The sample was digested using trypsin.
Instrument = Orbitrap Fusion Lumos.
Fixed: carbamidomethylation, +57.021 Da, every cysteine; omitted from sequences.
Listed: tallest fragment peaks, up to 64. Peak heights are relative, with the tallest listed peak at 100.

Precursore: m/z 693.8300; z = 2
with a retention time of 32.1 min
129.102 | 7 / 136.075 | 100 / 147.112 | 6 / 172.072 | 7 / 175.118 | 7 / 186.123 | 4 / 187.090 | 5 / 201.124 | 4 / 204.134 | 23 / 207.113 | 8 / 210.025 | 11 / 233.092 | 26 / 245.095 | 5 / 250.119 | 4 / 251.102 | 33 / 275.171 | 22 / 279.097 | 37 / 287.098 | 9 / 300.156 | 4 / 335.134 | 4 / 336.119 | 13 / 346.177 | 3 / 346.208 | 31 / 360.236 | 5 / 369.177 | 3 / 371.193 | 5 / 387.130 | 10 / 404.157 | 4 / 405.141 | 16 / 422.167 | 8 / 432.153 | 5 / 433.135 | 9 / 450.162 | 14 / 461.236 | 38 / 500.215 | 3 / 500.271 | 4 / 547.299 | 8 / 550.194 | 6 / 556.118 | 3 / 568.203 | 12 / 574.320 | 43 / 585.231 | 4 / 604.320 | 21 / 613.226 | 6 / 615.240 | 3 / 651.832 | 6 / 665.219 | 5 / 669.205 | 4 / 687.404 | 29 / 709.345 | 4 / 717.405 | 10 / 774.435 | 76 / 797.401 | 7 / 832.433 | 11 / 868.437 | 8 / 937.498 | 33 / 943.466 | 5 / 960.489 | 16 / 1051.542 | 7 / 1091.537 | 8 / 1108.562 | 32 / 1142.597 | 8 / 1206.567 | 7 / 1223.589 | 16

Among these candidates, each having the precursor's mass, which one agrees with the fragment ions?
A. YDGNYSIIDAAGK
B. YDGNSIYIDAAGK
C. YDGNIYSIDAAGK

YDGNYSIIDAAGK (A). Matched b and y ions by option: 16 for A, 13 for B and 13 for C.

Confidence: 0.99
Ion assignments: 147.11 [y1] | 204.13 [y2] | 275.17 [y3] | 346.21 [y4] | 461.24 [y5] | 574.32 [y6] | 687.40 [y7] | 774.44 [y8] | 937.50 [y9] | 1051.54 [y10] | 1108.56 [y11] | 1223.59 [y12] | 279.10 [b2] | 336.12 [b3] | 450.16 [b4] | 613.23 [b5] | 129.10 [y1-H2O] | 186.12 [y2-H2O] | 1091.54 [y11-NH3] | 1206.57 [y12-NH3] | 432.15 [b4-H2O] | 433.14 [b4-NH3] | 251.10 [a2] | 422.17 [a4] | 585.23 [a5] | 172.07 [internal GN] | 201.12 [internal SI] | 287.10 [internal DGN] | 335.13 [internal GNY] | 136.08 [immonium Y]
Likely also present: IEGAGM[Oxidation]AFESETIDYGTIAHNADGKR (4+, m/z 693.07): 175.12 [y1] | 300.16 [b3] | 360.24 [y3] | 371.19 [b4] | 797.40 [y7] | 868.44 [y8]